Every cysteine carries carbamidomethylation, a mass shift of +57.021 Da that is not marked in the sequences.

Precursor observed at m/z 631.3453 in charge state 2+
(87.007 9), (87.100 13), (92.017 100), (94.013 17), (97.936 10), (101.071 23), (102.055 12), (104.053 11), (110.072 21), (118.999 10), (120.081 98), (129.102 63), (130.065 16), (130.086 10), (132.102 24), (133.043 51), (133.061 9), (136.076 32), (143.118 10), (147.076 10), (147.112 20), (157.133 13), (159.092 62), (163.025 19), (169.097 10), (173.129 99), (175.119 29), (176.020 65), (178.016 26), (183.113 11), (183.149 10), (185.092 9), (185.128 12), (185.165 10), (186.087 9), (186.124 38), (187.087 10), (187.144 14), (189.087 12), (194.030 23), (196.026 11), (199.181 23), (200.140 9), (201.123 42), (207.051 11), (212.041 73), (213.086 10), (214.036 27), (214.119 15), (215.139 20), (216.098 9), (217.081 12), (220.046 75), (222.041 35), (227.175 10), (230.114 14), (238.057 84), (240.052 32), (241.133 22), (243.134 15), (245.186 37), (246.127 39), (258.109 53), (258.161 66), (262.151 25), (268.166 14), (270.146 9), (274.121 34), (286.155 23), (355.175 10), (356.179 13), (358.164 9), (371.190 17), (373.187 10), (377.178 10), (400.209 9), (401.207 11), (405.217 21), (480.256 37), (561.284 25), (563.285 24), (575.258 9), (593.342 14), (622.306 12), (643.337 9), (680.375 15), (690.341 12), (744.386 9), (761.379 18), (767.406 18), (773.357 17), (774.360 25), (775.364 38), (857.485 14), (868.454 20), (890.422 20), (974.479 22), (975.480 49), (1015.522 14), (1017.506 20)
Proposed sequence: GKQSLETICLL
Match confidence: 0.90
Modifications: only the fixed ones
Calculated monoisotopic mass: 1260.6748 Da
Matched intensity: 11%
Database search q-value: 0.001
Protein: Serine/threonine-protein phosphatase (NEMVEDRAFT_v1g240980, A7RVJ0)
Stretches of unproven order: G1-K2, Q3-E6
Fragment annotation:
- y1 +L, 132.102
- y2 +L, 245.186
- y3 +C, 405.217
- b2 +GK, 186.124
- b6, 643.337
- b7 +T, 744.386
- b9 +IC, 1017.506
- y2-H2O, 227.175
- b2-NH3, 169.097
- Imm-Q, 101.071
- Imm-E, 102.055
- Imm-C(cam), 133.043

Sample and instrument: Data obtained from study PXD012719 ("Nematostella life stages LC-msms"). The sample originates from Nematostella vectensis. Enzymatic digestion was performed using trypsin. The instrument was Q Exactive, and the fragmentation method was HCD.